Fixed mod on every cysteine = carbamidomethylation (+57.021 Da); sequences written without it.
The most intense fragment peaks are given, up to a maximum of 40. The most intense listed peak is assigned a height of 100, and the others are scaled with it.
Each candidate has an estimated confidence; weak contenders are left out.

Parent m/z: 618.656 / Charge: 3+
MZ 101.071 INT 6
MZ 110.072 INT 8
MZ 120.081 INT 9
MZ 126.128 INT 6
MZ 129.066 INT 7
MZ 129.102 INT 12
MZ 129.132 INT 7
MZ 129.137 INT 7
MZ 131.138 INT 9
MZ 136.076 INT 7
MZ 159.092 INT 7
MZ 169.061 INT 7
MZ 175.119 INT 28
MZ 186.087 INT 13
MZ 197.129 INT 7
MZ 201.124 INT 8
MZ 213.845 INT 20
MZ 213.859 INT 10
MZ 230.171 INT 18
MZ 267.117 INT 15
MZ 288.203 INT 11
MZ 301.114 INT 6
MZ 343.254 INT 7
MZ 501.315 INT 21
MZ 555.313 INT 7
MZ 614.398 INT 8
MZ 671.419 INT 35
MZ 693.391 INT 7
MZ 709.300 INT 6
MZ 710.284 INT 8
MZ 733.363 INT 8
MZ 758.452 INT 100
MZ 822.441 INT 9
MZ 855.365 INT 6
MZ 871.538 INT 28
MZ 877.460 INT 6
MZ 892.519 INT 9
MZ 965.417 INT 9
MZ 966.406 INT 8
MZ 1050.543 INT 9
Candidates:
1) DCERDLLPPSGLNVLR: very likely, 90%
PTMs: only the fixed ones; Calculated mass: 1852.9465 Da; Share of listed intensity explained: 39%; Bonds covered: 6 of 15; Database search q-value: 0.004; Order taken from the database: D1-P9, N13-V14
Annotation: 175.119 -> y1 | 288.203 -> y2 | 501.315 -> y4 | 614.398 -> y5 | 671.419 -> y6 | 758.452 -> y7
Further peaks fit a co-eluting peptide: GQDIEYIEIR (2+), giving 186.087 -> b2 | 301.114 -> b3 | 693.391 -> y5 | 822.441 -> y6 | 1050.543 -> y8

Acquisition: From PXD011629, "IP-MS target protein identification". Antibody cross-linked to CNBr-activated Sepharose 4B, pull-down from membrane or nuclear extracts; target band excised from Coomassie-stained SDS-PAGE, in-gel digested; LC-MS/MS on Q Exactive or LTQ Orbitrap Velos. Sample conditions: material: SDS-PAGE gel band of immunoprecipitate; treatment: immunoprecipitation with monoclonal antibody; extract: antibody pull-down, in-gel digest. Digestion: trypsin. Peptides were fragmented with HCD.